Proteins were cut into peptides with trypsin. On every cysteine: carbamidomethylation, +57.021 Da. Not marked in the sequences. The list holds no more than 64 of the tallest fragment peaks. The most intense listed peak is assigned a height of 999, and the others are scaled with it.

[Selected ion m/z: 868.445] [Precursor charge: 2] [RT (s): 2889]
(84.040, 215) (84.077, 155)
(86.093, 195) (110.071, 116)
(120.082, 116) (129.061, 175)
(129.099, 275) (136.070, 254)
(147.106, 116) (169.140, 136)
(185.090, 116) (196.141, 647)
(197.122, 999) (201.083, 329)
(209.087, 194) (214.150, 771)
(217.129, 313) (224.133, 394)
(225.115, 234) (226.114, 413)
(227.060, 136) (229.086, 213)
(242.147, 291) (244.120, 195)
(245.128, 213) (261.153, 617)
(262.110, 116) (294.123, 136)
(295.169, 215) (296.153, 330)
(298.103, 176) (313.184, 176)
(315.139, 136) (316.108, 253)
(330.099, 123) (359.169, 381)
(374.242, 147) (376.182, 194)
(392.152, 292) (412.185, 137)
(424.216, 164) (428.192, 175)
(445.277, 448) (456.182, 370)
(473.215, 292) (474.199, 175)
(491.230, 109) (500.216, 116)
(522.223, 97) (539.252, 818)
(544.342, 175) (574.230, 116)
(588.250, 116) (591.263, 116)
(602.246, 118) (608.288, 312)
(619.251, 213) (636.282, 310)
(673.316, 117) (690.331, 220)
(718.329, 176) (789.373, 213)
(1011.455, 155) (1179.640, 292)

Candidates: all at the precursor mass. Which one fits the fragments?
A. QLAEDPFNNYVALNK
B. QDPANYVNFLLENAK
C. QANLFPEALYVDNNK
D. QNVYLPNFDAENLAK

Best fit: A

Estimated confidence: 99%
Assignments: 86.093 (imm(L/I)), 120.082 (imm(F)), 129.099 (y1-H2O), 214.150 (a2), 224.133 (b2-H2O), 225.115 (b2-NH3), 242.147 (b2), 244.120 (y2-NH3), 261.153 (y2), 295.169 (b3-H2O), 296.153 (b3-NH3), 298.103 (internal-AED-H2O), 313.184 (b3), 316.108 (internal-AED), 359.169 (internal-PFN), 374.242 (y3), 392.152 (internal-NNY), 424.216 (b4-H2O), 445.277 (y4), 473.215 (internal-PFNN), 474.199 (internal-DPFN), 539.252 (b5-H2O), 544.342 (y5), 636.282 (b6-H2O), 1011.455 (b9-H2O), 1179.640 (y10)